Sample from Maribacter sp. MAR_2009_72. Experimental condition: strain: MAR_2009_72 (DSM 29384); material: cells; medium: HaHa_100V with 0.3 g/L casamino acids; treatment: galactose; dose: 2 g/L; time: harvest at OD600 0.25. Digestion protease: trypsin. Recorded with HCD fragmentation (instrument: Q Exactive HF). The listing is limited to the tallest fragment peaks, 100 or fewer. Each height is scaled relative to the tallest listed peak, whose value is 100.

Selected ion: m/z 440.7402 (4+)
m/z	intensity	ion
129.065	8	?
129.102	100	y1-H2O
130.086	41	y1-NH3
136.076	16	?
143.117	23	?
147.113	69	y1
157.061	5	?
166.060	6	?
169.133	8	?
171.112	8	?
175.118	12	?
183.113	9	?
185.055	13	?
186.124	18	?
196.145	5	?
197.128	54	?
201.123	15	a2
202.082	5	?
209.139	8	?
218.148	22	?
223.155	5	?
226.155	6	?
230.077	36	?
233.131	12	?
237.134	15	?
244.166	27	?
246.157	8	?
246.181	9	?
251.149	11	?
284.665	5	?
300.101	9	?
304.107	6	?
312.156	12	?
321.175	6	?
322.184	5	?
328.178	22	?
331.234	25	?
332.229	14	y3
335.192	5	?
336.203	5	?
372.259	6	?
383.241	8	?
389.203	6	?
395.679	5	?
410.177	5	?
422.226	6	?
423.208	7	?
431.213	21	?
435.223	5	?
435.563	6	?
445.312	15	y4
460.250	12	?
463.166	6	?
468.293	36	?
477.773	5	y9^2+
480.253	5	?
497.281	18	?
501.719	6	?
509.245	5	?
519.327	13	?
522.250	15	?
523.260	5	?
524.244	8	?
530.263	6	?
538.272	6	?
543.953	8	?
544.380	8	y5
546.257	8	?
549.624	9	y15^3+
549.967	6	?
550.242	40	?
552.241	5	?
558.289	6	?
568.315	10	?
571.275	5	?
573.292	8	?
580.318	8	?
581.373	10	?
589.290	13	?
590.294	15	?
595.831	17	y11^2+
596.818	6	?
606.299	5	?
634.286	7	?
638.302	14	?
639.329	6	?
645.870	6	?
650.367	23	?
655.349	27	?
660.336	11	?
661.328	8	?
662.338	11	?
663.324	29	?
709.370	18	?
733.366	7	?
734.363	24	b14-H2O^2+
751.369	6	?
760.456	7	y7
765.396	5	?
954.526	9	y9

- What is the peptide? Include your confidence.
  LDNQVHVGHDTVIGKK
ID confidence: secure, 99%

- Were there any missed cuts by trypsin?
  The chain stayed uncut after K15, which makes 1.

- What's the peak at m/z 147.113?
  mz=147.113; ion=y1; description=the last residue (K), charge 1+

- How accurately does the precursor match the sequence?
  The error is -3.4 ppm, given a calculated m/z of 440.7417.

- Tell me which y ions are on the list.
  y1, y3, y4, y5, y7, y9, y11 and y15.